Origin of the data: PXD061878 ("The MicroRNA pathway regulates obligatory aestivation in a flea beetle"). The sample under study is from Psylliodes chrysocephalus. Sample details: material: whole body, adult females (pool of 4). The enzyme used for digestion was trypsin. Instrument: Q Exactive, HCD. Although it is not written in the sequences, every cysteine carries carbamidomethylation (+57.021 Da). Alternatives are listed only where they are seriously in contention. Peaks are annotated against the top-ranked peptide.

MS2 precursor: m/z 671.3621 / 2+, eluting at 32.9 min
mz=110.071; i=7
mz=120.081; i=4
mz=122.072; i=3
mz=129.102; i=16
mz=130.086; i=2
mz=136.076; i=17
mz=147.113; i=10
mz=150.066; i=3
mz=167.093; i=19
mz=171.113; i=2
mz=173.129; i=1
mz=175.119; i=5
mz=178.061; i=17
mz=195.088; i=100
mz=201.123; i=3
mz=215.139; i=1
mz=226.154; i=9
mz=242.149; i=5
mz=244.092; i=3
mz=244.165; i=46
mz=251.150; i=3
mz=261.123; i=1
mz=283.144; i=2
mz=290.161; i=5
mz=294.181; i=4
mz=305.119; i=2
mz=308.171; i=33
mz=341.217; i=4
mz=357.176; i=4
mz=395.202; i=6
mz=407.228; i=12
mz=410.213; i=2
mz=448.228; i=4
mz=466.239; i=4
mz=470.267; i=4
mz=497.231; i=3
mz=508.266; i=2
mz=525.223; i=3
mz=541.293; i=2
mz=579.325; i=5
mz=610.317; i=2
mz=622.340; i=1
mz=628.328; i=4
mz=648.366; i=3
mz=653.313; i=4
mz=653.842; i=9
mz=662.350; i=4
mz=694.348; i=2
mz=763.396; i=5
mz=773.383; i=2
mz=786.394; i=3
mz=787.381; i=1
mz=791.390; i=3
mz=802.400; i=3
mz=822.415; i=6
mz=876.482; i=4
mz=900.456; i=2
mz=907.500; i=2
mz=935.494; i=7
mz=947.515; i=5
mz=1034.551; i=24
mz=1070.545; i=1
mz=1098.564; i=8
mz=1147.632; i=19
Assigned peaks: y1 +K (147.11), y2 +P (244.17), y3 +Y (407.23), y5 +QL (648.37), y6 +D (763.40), y7 +I (876.48), y8 +A (947.52), y9 +S (1034.55), y10 +L (1147.63), b2 +GH (195.09), b3 +L (308.17), b4 +S (395.20), b5 +A (466.24), b6 +I (579.33), b7 +D (694.35), b8 +Q (822.42), b9 +L (935.49), b10 +Y (1098.56), y1-18 (129.10), y1-17 (130.09), y2-18 (226.15), b5-18 (448.23), a2 (167.09), a9 (907.50), prec-18^2 (662.35), int. LS-28 (173.13), int. LS (201.12), int. QL (242.15), int. DQ (244.09), int. HL (251.15), int. YP (261.12), int. IDQ (357.18), immonium H (110.07), immonium Y (136.08)
Proposed peptides:
  GHLSAIDQLYPK	0.99
Mods: none | Error: +0.6 ppm | Matched intensity: 79% | Cleavages seen: 10 of 11 | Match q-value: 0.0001 | Protein: Uncharacterized protein (PSYICH_LOCUS4384, A0A9P0CR35) | Observed mass: 1340.710 Da